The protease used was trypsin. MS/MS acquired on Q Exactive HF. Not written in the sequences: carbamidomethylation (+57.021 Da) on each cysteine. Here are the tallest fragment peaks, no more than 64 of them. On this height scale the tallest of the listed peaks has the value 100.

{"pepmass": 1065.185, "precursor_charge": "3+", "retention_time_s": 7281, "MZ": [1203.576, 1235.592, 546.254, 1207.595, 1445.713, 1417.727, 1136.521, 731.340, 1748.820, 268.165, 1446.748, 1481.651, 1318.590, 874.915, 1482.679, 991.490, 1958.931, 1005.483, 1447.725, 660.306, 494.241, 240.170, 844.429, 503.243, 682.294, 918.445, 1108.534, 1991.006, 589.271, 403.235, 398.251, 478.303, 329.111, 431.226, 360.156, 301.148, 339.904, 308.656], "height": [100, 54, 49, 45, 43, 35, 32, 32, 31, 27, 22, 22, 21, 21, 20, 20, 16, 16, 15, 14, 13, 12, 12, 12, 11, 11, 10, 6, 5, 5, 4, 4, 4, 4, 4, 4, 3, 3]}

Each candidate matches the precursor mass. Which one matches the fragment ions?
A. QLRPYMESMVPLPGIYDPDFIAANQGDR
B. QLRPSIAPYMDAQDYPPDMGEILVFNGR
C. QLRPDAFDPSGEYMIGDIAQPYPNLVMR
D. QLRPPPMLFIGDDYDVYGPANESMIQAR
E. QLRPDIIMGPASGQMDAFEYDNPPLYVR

(A)
Matches among the b and y ions: 19 for A, 1 for B, 2 for C, 1 for D and 1 for E.

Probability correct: 99%
Annotated peaks:
internal-LPG	268.165
internal-PDF	360.156
b3	398.251
internal-FIAA	403.235
internal-PGIY	431.226
internal-PLPGI	478.303
b8-H2O++	494.241
b8++	503.243
internal-PGIYD	546.254
y5	589.271
y6	660.306
y7	731.340
y8	844.429
y16++	874.915
b7	918.445
y9	991.490
b8	1005.483
b9	1136.521
y11	1203.576
a10	1207.595
b10	1235.592
y12	1318.590
a12	1417.727
b12	1445.713
y13	1481.651
y16	1748.820
y18	1958.931
b17	1991.006